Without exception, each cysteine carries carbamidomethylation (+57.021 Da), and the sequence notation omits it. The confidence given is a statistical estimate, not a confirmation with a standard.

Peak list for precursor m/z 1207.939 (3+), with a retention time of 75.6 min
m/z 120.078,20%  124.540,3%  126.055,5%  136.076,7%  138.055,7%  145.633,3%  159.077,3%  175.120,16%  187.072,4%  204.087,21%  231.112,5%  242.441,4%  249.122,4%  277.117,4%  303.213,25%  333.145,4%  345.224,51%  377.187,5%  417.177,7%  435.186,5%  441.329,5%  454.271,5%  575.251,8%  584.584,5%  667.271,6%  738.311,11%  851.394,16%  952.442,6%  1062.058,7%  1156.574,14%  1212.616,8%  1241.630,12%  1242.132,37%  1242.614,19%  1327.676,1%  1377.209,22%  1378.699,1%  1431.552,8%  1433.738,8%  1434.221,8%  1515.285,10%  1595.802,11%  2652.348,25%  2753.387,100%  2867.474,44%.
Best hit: none found
Observed mass: 3620.795 Da

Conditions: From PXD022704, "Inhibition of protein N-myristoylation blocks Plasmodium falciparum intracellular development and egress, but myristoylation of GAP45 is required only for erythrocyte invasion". The biological source of the sample is Plasmodium falciparum 3D7. Experimental condition: strain: 3D7; material: schizont-stage parasites (saponin-lysed infected erythrocytes); treatment: vehicle (DMSO); time: 11 hours labelling, 34 to 45 hours post-invasion; medium: RPMI 1640 with Albumax II; extract: YnMyr-labelled proteins, neutravidin enriched. enzyme=trypsin. The experiment used Q Exactive as its mass spectrometer.